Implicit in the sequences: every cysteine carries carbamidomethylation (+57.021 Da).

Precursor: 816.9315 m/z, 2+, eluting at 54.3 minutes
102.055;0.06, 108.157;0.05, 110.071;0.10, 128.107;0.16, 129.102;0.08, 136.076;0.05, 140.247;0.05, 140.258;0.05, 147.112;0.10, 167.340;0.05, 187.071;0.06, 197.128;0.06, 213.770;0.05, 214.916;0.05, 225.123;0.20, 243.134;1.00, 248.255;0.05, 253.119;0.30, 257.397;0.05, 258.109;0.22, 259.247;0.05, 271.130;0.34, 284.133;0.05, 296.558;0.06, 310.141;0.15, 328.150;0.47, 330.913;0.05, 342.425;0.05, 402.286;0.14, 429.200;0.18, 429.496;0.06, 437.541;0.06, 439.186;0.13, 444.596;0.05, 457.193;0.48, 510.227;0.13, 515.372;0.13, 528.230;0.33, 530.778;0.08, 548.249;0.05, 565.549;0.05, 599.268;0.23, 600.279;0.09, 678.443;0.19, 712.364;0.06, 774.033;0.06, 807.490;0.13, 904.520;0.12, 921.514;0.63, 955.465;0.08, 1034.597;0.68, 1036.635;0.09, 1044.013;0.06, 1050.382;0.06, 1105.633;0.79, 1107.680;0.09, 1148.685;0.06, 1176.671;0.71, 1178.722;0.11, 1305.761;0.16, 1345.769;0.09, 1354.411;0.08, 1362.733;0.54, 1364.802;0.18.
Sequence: [Acetyl]-DLGEAALNEYLRVK
Confidence: 0.99
Molecular formula: C72H117N19O24
Theoretical neutral mass: 1631.8519 Da
Bonds covered: 9 of 13
Neutral mass: 1631.848 Da
What each peak is: 102.055 (Imm-E), 129.102 (y1-H2O), 136.076 (Imm-Y), 147.112 (y1), 187.071 (int GE), 243.134 (a2), 253.119 (b2-H2O), 258.109 (int GEA), 271.130 (b2), 310.141 (b3-H2O), 328.150 (b3), 402.286 (y3), 429.200 (a4), 439.186 (b4-H2O), 457.193 (b4), 510.227 (b5-H2O), 515.372 (y4), 528.230 (b5), 599.268 (b6), 712.364 (b7), 921.514 (y7), 1034.597 (y8), 1105.633 (y9), 1176.671 (y10), 1362.733 (y12)

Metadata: Organism of origin: Homo sapiens. Protein cleavage by trypsin. Fragmented using HCD.